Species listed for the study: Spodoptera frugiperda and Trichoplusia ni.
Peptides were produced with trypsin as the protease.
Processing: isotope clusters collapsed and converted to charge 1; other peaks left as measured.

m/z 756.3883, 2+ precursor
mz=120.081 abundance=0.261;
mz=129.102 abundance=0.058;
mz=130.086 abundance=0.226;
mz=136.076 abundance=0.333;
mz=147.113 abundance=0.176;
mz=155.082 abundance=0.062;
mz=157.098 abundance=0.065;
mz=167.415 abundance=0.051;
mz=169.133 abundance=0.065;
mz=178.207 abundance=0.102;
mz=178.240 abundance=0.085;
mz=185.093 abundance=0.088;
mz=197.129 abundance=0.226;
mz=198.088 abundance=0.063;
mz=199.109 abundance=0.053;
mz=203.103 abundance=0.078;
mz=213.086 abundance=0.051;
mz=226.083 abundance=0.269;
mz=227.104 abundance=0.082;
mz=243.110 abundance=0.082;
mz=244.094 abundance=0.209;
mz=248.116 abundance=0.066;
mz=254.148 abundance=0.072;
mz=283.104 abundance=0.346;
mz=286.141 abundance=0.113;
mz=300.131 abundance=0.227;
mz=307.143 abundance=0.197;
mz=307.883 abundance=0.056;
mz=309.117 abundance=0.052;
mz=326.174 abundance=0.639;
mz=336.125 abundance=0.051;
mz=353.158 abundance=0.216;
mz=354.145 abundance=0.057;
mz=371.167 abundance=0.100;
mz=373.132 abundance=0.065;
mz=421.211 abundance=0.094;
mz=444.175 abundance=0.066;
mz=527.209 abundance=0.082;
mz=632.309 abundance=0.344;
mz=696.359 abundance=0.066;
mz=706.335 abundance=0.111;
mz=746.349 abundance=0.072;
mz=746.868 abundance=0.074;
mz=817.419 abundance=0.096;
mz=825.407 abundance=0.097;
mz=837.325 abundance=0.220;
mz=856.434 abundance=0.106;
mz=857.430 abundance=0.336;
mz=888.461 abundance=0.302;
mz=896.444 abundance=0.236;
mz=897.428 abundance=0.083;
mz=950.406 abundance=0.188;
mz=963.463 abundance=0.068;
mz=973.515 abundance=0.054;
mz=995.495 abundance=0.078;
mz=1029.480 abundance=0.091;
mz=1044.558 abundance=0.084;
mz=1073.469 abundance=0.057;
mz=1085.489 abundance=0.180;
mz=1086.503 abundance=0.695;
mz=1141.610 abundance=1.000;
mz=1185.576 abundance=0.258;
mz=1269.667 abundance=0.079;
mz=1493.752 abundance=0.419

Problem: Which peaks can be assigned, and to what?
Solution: 147.113 (y1); 888.461 (y8); 1044.558 (y10); 1141.610 (y11); 1269.667 (y13); 243.110 (b2); 300.131 (b3); 371.167 (b4); 129.102 (y1-H2O); 130.086 (y1-NH3); 226.083 (b2-NH3); 283.104 (b3-NH3); 353.158 (b4-H2O); 254.148 (internal-PGV)

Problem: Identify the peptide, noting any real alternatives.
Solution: QNGAPGVAELEEAVK
Confidence: confident, 99%

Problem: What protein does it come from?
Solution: Bifunctional glutamate/proline--tRNA ligase-like (LOC113506665, A0A7E5WYG7, Trichoplusia ni), residues 1 to 15.

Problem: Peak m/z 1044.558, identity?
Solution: The peak at m/z 1044.558 is assigned to y10, which represents the last 10 residues (GVAELEEAVK), charge 1+.

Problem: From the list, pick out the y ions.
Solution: y1, y8, y10, y11 and y13.